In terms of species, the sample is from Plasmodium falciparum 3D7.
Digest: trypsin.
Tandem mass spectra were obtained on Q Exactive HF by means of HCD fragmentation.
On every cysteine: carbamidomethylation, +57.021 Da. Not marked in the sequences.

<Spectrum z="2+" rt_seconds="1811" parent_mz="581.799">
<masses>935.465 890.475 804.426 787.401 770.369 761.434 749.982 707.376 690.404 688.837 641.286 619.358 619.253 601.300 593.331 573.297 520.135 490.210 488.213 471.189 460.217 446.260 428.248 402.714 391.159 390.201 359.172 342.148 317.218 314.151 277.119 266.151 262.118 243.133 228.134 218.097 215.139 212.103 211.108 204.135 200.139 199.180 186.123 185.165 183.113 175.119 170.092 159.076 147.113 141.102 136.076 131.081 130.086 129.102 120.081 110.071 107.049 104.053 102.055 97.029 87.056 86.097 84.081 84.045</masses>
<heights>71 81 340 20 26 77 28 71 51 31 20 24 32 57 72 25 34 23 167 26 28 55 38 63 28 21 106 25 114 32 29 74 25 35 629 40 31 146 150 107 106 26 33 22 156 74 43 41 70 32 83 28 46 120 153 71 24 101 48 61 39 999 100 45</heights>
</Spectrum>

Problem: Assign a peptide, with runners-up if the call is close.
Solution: LNMPNFELGK
Est. probability: 99%
Close rivals: -

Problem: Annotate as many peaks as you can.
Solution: imm(E-H2O) (84.045), imm(K-NH3) (84.081), imm(L/I) (86.097), imm(N) (87.056), imm(E) (102.055), imm(M) (104.053), imm(F) (120.081), y1-H2O (129.102), y1-NH3 (130.086), y1 (147.113), y2-H2O (186.123), a2 (200.139), y2 (204.135), b2-NH3 (211.108), internal-PN (212.103), internal-EL-CO (215.139), b2 (228.134), internal-EL (243.133), internal-NF (262.118), internal-FE (277.119), y3 (317.218), b3-NH3 (342.148), b3 (359.172), internal-FEL (390.201), internal-NFE (391.159), y7²⁺ (402.714), y4-H2O (428.248), y4 (446.260), internal-PNFE (488.213), internal-MPNF (490.210), y5 (593.331), internal-PNFEL (601.300), y6 (707.376), y7-NH3 (787.401), y7 (804.426), y8 (935.465)